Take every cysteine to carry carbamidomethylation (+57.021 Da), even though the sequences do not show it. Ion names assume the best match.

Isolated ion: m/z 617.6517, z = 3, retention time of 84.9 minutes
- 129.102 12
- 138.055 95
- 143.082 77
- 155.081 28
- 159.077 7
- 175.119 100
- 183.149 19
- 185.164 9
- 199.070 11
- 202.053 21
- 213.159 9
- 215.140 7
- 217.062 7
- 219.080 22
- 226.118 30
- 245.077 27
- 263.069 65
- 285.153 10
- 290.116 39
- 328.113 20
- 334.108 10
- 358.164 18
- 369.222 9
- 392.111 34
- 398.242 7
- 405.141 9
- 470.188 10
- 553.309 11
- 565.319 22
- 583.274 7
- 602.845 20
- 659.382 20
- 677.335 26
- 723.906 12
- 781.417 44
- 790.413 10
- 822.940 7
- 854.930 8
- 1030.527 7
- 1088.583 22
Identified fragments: y1 = 175.119, y4 = 565.319, y9²⁺ = 553.309, y10²⁺ = 602.845, y11²⁺ = 659.382, y12²⁺ = 723.906, y13²⁺ = 781.417, y14²⁺ = 854.930, b2 = 143.082, b3 = 290.116, b4 = 405.141, y5-NH3 = 677.335, y6-NH3 = 790.413, y9-NH3 = 1088.583, y14-CH4SO²⁺ = 822.940, b3-CH4SO = 226.118, b5-CH4SO = 470.188, b6-CH4SO = 583.274, int LV-CO = 185.164, int LV = 213.159, int AM[Oxidation] = 219.080, int DE = 245.077, int M[Oxidation]D = 263.069, int VAN = 285.153, int AM[Oxidation]D = 334.108, int M[Oxidation]DE = 392.111, int LVAN = 398.242
Call: AAM[Oxidation]DELVANLIEAYRR (confidence 99%)
Modifications: oxidation on M3 | Monoisotopic mass: 1849.9356 Da | Mass error: -1.3 ppm | Share of listed intensity explained: 72% | Bonds covered: 8 of 15 | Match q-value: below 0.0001 | Measured neutral mass: 1849.933 Da

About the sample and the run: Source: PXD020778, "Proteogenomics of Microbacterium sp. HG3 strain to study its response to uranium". The analysed material came from Microbacterium sp. The sample: strain: HG3. Protease for the digest: trypsin. Instrument for these spectra: Q Exactive HF.